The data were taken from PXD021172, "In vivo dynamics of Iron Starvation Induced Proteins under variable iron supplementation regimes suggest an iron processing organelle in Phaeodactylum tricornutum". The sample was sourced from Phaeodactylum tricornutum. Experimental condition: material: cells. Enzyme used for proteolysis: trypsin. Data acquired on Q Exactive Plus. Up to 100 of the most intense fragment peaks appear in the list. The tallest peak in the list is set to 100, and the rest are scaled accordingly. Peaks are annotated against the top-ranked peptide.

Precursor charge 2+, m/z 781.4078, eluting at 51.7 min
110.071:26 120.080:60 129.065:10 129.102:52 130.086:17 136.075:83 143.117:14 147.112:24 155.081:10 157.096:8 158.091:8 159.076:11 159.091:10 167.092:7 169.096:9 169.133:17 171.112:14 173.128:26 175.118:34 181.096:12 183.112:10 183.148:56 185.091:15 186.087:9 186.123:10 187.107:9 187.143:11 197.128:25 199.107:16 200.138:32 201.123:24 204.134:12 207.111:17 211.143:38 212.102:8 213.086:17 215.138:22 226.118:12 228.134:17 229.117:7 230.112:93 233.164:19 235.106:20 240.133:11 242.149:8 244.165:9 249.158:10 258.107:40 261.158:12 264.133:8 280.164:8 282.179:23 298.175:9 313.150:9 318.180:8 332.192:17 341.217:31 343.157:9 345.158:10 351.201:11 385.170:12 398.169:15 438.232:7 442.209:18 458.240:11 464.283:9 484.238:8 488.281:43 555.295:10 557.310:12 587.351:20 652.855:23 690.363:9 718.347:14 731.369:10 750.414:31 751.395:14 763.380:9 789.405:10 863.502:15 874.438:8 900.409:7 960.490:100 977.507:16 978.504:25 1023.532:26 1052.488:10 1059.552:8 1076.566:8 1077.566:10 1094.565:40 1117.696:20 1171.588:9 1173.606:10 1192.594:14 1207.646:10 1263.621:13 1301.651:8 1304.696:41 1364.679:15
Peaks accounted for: 147.112 (y1 +K) | 332.192 (y3 +GQ) | 488.281 (y5 +GV) | 587.351 (y6 +V) | 750.414 (y7 +Y) | 863.502 (y8 +I) | 1023.532 (y9 +C[Carbamidomethyl]) | 1094.565 (y10 +A) | 1207.646 (y11 +L) | 1304.696 (y12 +P) | 652.855 (y12^2) | 129.065 (b1 +[Carbamidomethyl]-A) | 258.107 (b2 +E) | 129.102 (y1-18) | 130.086 (y1-17) | 230.112 (a2) | 282.179 (int PLA) | 345.158 (int LAC[Carbamidomethyl]) | 442.209 (int PLAC[Carbamidomethyl]) | 458.240 (int LAC[Carbamidomethyl]I) | 555.295 (int PLAC[Carbamidomethyl]I) | 136.075 (immonium Y)
Putative peptide: [Carbamidomethyl]-AEPLAC[Carbamidomethyl]IYVGVGQK
Confidence in the match: toss-up, 60%
Runners-up: AE[Carbamidomethyl]PLAC[Carbamidomethyl]IYVGVGQK (long shot, 25%)